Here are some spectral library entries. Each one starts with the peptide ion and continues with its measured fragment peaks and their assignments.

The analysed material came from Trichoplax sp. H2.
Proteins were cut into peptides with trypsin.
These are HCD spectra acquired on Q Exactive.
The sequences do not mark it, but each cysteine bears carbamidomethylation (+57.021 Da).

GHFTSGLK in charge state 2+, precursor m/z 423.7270
-----
70.066(67.87)
70.349(2.62)
72.081(26.90)
73.372(2.26)
74.061(4.30) = imm. T
84.045(24.79)
84.081(74.66) = imm. K-17
86.097(63.04) = imm. L/I
87.056(6.03)
88.039(2.92)
96.757(14.82)
101.071(13.75)
104.127(2.55)
110.071(38.35) = imm. H
114.218(2.69)
115.087(4.81)
120.081(32.28) = imm. F
122.072(4.74)
129.102(85.40) = y1-18
130.086(43.97) = y1-17
136.076(6.37)
138.066(3.32)
143.117(6.14)
147.113(58.06) = y1
149.618(3.53)
150.066(4.19)
156.076(3.98)
157.133(14.11)
167.092(39.11) = a2
178.061(42.87)
183.165(2.62)
195.070(2.99)
195.087(100.00) = b2
230.151(3.37)
259.142(6.86)
294.147(10.84)
300.162(4.38)
308.676(6.81)
317.216(6.19) = y3
342.157(4.06) = b3
349.133(3.54)
380.449(3.32)
383.191(4.75)
393.176(2.73) = int FTSG
395.215(20.84) = y7^2
404.251(5.47) = y4
406.207(26.88)
490.535(2.89)
496.209(5.39)
505.297(15.15) = y5
543.242(4.71)
607.245(3.67)
652.364(16.60) = y6
661.930(3.11)
-----
Confidence in the match: 99%

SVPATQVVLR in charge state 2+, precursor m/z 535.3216
-----
74.060(3.40) = imm. T
77.758(1.77)
79.494(2.41)
84.045(9.42) = imm. Q-17
84.081(12.94)
85.236(1.72)
86.097(56.25) = imm. L/I
87.056(15.36)
88.040(2.01)
96.756(8.46)
98.060(1.95)
101.071(2.30) = imm. Q
102.055(4.04)
102.969(1.79)
110.071(4.36)
113.486(1.75)
114.091(4.71)
116.071(3.23)
120.081(20.15)
129.065(2.99)
129.102(26.20)
136.076(24.34)
141.102(63.23)
147.112(4.71)
149.044(2.02)
159.076(2.96)
159.112(100.00) = a2
164.135(2.12)
167.054(2.07)
169.097(69.48) = b2-18
171.076(2.53)
173.128(11.27)
175.119(24.85) = y1
183.113(2.42)
183.150(2.36)
185.645(1.93)
187.072(2.47)
187.107(28.61) = b2
194.707(1.73)
201.123(8.44)
212.103(2.68)
215.013(2.03)
228.133(4.20) = int QV
233.021(2.29)
244.165(3.86)
267.182(2.11)
270.144(12.68) = int PAT
281.051(3.34)
283.143(2.25)
288.202(10.88) = y2
295.151(2.17)
299.062(10.49)
304.113(10.31)
312.178(2.28)
349.219(4.43) = y6-18^2
349.259(2.23)
358.225(2.97) = y6^2
384.737(8.67) = y7-18^2
387.270(17.44) = y3
398.204(7.35) = int PATQ
415.036(4.15)
424.752(3.47)
425.260(2.93)
433.265(49.44) = y8-18^2
442.271(97.22) = y8^2
486.340(28.15) = y4
497.273(2.84) = int PATQV
538.342(3.06)
539.347(3.20)
589.305(4.19)
597.372(2.55) = y5-17
614.400(23.44) = y5
651.423(3.89)
652.429(4.60)
709.412(2.58)
715.444(63.96) = y6
751.402(2.35)
786.484(32.79) = y7
798.059(2.34)
880.525(2.40)
883.535(35.30) = y8
-----
Confidence in the match: 99%